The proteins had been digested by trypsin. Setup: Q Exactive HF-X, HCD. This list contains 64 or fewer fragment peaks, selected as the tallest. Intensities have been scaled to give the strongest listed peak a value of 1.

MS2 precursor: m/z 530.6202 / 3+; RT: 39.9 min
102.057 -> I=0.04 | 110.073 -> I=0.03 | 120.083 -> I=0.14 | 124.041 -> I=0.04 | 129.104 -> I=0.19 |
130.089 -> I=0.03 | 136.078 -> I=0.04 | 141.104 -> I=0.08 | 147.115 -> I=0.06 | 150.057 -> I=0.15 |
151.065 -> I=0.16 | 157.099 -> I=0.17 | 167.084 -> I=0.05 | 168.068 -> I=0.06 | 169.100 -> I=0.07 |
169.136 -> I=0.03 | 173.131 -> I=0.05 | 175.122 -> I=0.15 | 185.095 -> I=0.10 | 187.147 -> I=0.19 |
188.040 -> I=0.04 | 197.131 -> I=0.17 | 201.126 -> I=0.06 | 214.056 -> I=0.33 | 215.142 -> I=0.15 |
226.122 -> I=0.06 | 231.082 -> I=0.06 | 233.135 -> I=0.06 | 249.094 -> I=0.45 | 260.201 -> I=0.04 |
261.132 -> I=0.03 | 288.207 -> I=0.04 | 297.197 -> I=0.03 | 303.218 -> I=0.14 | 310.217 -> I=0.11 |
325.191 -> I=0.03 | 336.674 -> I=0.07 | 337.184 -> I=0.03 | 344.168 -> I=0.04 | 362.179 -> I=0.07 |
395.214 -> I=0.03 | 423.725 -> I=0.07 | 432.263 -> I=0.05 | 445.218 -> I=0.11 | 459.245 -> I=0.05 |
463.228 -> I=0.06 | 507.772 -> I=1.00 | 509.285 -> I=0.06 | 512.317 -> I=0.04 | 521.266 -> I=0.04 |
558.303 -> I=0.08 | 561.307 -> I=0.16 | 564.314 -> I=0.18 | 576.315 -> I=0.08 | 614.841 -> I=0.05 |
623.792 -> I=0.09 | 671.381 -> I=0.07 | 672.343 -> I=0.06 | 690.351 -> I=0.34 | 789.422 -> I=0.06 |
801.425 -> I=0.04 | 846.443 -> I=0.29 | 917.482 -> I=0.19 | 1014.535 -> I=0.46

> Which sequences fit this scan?
#1 TM[Oxidation]ITLPAGVEEEKR | 99%

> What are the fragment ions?
175.122 → y1
303.218 → y2
432.263 → y3
561.307 → y4
690.351 → y5
789.422 → y6
395.214 → y6^2+
846.443 → y7
423.725 → y7^2+
917.482 → y8
459.245 → y8^2+
1014.535 → y9
507.772 → y9^2+
564.314 → y10^2+
614.841 → y11^2+
671.381 → y12^2+
249.094 → b2
362.179 → b3
463.228 → b4
576.315 → b5
801.425 → b8
672.343 → y5-18
336.674 → y5-18^2+
185.095 → b2-64
231.082 → b2-18
344.168 → b3-18
445.218 → b4-18
512.317 → b5-64
558.303 → b5-18
509.285 → prec-64^3+
129.104 → GV-28 internal
141.104 → PA-28 internal
157.099 → GV internal
169.100 → PA internal
187.147 → IT-28 internal
197.131 → IT-18 internal
215.142 → IT internal
226.122 → PAG internal
233.135 → M[Oxidation]I-28 internal
261.132 → M[Oxidation]I internal
325.191 → PAGV internal
102.057 → immonium E

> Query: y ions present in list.
y1, y2, y3, y4, y5, y6, y7, y8, y9, y10, y11 and y12.

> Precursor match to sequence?
Calc. m/z 530.6116, error +16.2 ppm.

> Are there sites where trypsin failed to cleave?
No cut occurred after K13, so the count is 1.